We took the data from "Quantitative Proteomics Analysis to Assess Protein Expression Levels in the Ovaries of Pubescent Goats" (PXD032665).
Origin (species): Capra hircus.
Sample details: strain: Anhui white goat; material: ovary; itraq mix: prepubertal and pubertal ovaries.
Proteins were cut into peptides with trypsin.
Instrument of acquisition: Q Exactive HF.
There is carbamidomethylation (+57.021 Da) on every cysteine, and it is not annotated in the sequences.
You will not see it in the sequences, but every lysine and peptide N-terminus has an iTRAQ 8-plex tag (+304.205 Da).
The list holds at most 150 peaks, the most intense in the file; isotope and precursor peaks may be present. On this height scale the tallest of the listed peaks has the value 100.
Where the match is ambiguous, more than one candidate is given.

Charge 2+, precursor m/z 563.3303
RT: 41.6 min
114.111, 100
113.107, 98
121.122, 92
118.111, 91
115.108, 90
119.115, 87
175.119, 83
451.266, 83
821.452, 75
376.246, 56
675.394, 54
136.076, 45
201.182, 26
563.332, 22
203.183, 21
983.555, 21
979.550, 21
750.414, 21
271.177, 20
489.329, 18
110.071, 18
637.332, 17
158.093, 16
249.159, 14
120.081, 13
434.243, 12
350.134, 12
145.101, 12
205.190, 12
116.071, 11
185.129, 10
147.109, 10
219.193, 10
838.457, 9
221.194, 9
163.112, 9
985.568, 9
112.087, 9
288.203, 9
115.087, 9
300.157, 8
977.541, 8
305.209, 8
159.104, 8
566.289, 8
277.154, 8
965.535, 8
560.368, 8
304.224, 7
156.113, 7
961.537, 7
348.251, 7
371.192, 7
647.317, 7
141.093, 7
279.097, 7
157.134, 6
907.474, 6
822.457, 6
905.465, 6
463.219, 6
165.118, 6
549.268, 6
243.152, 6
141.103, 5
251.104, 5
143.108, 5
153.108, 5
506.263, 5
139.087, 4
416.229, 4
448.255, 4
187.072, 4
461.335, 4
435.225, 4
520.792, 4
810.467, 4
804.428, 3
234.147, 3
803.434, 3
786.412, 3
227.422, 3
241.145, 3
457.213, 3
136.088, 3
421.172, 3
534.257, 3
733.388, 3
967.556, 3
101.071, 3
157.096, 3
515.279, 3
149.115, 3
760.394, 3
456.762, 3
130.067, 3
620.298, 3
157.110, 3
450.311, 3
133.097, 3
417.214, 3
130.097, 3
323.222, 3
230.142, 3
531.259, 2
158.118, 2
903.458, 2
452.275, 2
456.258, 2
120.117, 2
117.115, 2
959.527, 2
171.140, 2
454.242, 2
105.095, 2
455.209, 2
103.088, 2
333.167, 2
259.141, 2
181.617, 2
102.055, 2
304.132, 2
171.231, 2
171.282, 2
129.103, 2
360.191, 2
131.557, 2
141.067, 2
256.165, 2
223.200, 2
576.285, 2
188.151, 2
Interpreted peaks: 175.119 [y1], 288.203 [y2], 451.266 [y3], 566.289 [y4], 637.332 [y5], 750.414 [y6], 376.246 [b1], 489.329 [b2], 560.368 [b3], 675.394 [b4], 838.457 [b5], 158.093 [y1-NH3], 271.177 [y2-NH3], 434.243 [y3-NH3], 549.268 [y4-NH3], 620.298 [y5-NH3], 733.388 [y6-NH3], 348.251 [a1], 461.335 [a2], 810.467 [a5], 563.332 [prec 2+], 157.134 [LA-CO internal], 185.129 [LA internal], 187.072 [AD internal], 249.159 [YI-CO internal], 277.154 [YI internal], 279.097 [DY internal], 300.157 [LAD internal], 350.134 [ADY internal], 463.219 [LADY internal], 112.087 [immonium R-NH3], 136.076 [immonium Y], 305.209 [tag ion], 113.107 [reporter ion], 114.111 [reporter ion], 115.108 [reporter ion], 117.115 [reporter ion], 118.111 [reporter ion], 119.115 [reporter ion], 120.117 [reporter ion], 121.122 [reporter ion]
Peptide call: ALADYIR
Estimated confidence: toss-up
Other possibilities: AIADYLR (toss-up)
Measured neutral mass: 1124.646 Da